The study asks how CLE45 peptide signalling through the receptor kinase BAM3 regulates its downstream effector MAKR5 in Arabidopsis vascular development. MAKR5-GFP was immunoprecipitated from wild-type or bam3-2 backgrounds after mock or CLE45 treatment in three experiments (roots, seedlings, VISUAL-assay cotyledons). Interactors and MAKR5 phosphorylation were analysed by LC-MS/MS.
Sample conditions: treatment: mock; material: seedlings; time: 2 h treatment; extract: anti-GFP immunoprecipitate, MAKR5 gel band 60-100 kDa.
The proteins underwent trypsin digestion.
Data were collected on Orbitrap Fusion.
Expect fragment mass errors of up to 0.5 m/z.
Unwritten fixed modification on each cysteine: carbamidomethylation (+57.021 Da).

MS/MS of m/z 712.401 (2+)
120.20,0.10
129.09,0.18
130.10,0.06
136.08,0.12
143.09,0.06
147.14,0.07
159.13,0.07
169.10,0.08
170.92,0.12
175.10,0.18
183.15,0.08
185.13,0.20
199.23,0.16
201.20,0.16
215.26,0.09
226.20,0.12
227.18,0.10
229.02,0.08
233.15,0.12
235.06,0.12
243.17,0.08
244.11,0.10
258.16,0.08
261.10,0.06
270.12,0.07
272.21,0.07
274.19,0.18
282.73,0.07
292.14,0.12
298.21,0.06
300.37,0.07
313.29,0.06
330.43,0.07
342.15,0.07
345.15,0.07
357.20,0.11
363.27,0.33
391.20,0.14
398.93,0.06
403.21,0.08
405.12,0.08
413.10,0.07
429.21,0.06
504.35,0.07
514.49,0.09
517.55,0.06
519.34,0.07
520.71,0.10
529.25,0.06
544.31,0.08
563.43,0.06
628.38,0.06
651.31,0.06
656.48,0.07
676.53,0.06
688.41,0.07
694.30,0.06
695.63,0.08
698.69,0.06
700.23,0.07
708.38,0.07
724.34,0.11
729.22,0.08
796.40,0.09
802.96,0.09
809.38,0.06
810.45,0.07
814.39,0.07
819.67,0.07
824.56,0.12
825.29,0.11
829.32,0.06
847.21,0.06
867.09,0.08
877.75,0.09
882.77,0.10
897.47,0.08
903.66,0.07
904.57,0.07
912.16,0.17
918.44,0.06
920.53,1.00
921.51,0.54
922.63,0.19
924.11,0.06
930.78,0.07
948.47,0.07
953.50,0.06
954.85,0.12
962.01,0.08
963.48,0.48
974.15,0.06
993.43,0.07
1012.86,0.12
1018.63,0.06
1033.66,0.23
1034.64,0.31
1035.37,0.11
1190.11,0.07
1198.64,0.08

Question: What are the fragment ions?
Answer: [(175.10, "y1"), (724.34, "y6"), (920.53, "y8"), (1033.66, "y9"), (235.06, "b2"), (292.14, "b3"), (391.20, "b4"), (504.35, "b5"), (270.12, "y2-H2O"), (357.20, "y3-H2O"), (274.19, "b3-H2O"), (136.08, "Imm-Y"), (921.51, "y8 M+1")]

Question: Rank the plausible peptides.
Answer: FSGVLPVSVYSLR (secure)

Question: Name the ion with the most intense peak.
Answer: The peak at m/z 920.53 comes from y8, that is, the last 8 residues (PVSVYSLR), charge 1+.

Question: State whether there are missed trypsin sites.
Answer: Count: 0.

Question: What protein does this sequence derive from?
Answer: (thale cress) hypothetical protein (At5g23400, A0A178UCM8), residues 240 to 252.

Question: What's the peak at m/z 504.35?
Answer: m/z 504.35 = b5; the first 5 residues (FSGVL), charge 1+.